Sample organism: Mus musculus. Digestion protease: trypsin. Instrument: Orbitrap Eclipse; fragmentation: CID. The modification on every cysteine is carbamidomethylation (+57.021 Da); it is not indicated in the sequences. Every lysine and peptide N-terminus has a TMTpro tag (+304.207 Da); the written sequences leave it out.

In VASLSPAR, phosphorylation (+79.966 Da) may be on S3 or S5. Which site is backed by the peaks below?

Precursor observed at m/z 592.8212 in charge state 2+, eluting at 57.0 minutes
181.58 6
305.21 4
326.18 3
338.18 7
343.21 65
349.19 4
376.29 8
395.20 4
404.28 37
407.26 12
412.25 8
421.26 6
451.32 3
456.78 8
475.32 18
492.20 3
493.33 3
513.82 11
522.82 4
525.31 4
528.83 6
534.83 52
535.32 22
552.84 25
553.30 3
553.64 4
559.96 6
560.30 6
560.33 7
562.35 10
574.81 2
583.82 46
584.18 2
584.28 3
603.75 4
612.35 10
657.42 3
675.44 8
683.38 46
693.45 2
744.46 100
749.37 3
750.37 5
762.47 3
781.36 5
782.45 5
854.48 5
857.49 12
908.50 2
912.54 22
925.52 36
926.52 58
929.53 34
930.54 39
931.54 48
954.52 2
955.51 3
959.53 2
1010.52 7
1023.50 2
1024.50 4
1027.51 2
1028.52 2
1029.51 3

S5 accounts for b3+ at 562.35 and b4+ at 675.44, which S3 cannot do. Site assignment: S5 (VASLS[Phospho]PAR).

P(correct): 99%
Interpreted peaks:
tag ion: 305.21
y3-NH3+: 326.18
y3+: 343.21
a1+: 376.29
b1+: 404.28
b2+: 475.32
y4-H2O+: 492.20
y5-H3PO4+: 525.31
b3+: 562.35
precursor-H2O++: 583.82
y6-H3PO4+: 612.35
b4-H2O+: 657.42
b4+: 675.44
y7-H3PO4+: 683.38
b5-H3PO4+: 744.46
y7+: 781.36
b7-H3PO4+: 912.54
b7+: 1010.52